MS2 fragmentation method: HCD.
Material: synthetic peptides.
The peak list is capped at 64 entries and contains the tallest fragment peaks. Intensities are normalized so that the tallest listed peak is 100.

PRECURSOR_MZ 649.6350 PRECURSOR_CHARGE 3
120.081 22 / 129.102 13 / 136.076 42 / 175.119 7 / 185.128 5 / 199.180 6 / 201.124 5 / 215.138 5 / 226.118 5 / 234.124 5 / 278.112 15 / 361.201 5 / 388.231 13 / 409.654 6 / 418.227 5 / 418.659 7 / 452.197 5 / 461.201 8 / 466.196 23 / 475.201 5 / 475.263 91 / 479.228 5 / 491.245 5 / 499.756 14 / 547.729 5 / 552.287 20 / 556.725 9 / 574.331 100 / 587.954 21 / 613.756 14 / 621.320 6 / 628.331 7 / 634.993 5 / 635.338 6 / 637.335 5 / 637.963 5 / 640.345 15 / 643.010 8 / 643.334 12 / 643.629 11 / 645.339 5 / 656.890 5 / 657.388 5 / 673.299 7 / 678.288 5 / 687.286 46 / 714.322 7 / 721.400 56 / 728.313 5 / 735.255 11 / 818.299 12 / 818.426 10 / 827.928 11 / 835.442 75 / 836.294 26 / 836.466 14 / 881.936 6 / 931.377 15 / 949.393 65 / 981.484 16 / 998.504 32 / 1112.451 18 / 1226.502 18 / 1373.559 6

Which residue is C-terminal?
R (arginine).

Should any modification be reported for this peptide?
Yes, the peptide has carbamidomethylation on C3.

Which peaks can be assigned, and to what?
Imm-F (120.081), Imm-Y (136.076), y1 (175.119), int TL (215.138), b2-H2O (226.118), int YN (278.112), y6^2 (361.201), y3 (388.231), b7-H2O^2 (409.654), y7^2 (418.227), b7^2 (418.659), b8-H2O^2 (466.196), b8^2 (475.201), y4 (475.263), y8-NH3^2 (491.245), y8^2 (499.756), b9-H2O^2 (547.729), y5 (574.331), b10^2 (613.756), parent-H2O^3 (643.629), b11-H2O^2 (678.288), b11^2 (687.286), y6 (721.400), b12-NH3^2 (728.313), b6 (735.255), b7-H2O (818.299), y7 (835.442), b8-H2O (931.377), b8 (949.393), y8-NH3 (981.484), y8 (998.504), b9 (1112.451), b10 (1226.502), b11 (1373.559)

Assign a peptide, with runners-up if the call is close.
DKC(cam)DSETLYNFVSNVR [0.98]

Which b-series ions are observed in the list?
b6, b7, b8, b9, b10 and b11.

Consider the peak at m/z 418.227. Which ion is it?
mz=418.227; ion=y7^2; description=the last 7 residues (NFVSNVR), charge 2+

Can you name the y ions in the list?
y1, y3, y4, y5, y6, y7 and y8.